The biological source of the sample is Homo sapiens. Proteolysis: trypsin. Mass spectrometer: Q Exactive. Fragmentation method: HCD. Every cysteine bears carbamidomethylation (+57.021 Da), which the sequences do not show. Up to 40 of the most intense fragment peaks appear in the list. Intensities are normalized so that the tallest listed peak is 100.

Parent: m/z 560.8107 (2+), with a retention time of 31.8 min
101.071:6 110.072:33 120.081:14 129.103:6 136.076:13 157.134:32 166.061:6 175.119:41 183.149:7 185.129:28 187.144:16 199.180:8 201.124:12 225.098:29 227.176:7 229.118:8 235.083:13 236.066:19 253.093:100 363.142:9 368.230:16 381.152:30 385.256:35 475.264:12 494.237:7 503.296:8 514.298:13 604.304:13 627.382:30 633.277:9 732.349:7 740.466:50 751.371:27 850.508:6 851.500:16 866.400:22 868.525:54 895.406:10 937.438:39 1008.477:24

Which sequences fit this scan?
- DHQLLEPIR - very high, 99%

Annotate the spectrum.
y1 (175.119); y3 (385.256); y4 (514.298); y5 (627.382); y6 (740.466); y7 (868.525); y8 2+ (503.296); b2 (253.093); b3 (381.152); b4 (494.237); y3-NH3 (368.230); y7-H2O (850.508); y7-NH3 (851.500); b2-H2O (235.083); b3-H2O (363.142); a2 (225.098); internal LL-CO (199.180); internal LL (227.176); imm(Q) (101.071); imm(H) (110.072)

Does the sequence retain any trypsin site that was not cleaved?
None were missed.